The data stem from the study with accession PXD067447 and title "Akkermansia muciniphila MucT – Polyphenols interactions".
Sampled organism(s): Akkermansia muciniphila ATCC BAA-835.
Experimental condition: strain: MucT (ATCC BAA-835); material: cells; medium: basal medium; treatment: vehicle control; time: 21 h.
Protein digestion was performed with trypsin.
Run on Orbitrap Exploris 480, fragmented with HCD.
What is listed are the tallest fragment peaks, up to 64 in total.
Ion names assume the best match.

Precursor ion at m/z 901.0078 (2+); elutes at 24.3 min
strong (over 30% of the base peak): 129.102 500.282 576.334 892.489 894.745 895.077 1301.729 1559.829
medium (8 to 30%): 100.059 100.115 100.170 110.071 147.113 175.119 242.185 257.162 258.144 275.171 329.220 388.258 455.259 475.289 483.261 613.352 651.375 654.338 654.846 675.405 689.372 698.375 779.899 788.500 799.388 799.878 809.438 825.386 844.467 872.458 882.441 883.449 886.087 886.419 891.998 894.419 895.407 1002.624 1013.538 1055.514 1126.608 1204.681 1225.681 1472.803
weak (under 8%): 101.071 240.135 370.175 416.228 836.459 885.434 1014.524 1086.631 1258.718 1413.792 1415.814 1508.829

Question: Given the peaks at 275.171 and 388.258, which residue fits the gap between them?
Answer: They sit 113.087 apart, and that matches leucine or isoleucine (L/I) (residue mass 113.084).

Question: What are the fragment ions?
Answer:
  147.113 y1 +K
  275.171 y2 +Q
  388.258 y3 +I
  475.289 y4 +S
  576.334 y5 +T
  675.405 y6 +V
  788.500 y7 +I
  1002.624 y9 +TL
  1204.681 y11 +SD
  1301.729 y12 +P
  651.375 y12++
  1472.803 y14 +GN
  1559.829 y15 +S
  844.467 y16++ +K
  242.185 b2 +LK
  329.220 b3 +S
  500.282 b5 +GN
  799.388 b8 +PSD
  1013.538 b10 +TL
  1126.608 b11 +I
  1225.681 b12 +V
  613.352 b12++
  129.102 y1-H2O
  257.162 y2-H2O
  258.144 y2-NH3
  483.261 b5-NH3
  882.441 b9-H2O
  698.375 b14-H2O++
  1508.829 b15-H2O
  891.998 prec-H2O++
  892.489 prec-NH3++
  101.071 imm(Q)

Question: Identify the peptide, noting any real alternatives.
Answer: {"LKSGNPSDTLIVTSIQK": "99%"}

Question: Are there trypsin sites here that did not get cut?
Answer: n = 1; after K2.

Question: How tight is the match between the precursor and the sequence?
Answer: With a calculated m/z of 901.0069, the error comes to +1.0 ppm.

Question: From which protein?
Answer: Type I restriction enzyme endonuclease subunit (Amuc_1913, B2UNL0), residues 361 to 377.